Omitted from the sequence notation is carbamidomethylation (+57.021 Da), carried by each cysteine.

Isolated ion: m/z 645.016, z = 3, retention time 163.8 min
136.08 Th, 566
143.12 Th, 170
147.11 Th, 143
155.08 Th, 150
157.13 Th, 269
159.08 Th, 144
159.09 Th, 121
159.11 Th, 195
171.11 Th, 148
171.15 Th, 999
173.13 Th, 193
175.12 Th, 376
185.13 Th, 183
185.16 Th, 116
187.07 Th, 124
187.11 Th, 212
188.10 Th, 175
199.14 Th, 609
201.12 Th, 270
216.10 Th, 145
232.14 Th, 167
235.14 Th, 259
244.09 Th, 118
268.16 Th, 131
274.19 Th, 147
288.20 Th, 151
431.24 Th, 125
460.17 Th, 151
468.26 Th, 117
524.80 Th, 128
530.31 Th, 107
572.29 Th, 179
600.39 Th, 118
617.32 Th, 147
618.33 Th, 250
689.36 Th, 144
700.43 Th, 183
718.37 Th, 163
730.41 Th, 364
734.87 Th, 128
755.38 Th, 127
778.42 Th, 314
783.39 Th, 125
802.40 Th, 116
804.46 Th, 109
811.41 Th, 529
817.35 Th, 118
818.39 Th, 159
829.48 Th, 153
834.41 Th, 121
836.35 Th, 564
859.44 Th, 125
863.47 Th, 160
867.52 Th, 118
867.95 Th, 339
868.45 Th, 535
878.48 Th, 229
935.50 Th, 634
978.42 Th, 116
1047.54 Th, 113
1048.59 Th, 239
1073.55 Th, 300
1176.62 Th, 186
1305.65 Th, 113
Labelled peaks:
mz,ion
159.09,imm W
171.15,a2
175.12,y1
199.14,b2
232.14,y2
268.16,int. IGP
431.24,y8-NH3(2+)
468.26,y9(2+)
524.80,y10(2+)
718.37,y13(2+)
778.42,b15-NH3(2+)
802.40,y15-H2O(2+)
811.41,y15(2+)
859.44,y16-NH3(2+)
867.95,y16(2+)
868.45,y16(2+) iso1
878.48,y8
935.50,y9
1048.59,y10
Candidates, best first: {"VVIGENSWIGPHAVLEGR": 0.90}
Modifications: none
Molecular formula: C87H137N25O25
Calculated mass: 1932.0217 Da
Share of listed intensity explained: 42%
Backbone bonds with an ion: 8 of 17
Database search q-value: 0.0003
Stretches of unproven order: G4-E5, N6-W8, P11-E16

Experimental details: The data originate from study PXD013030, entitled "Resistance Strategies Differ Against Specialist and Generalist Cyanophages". Recorded for this sample: organism: Synechococcus; treatment: cyanophage infection. Proteolysis was carried out with trypsin. Instrument used: Q Exactive. Fragmentation used: HCD.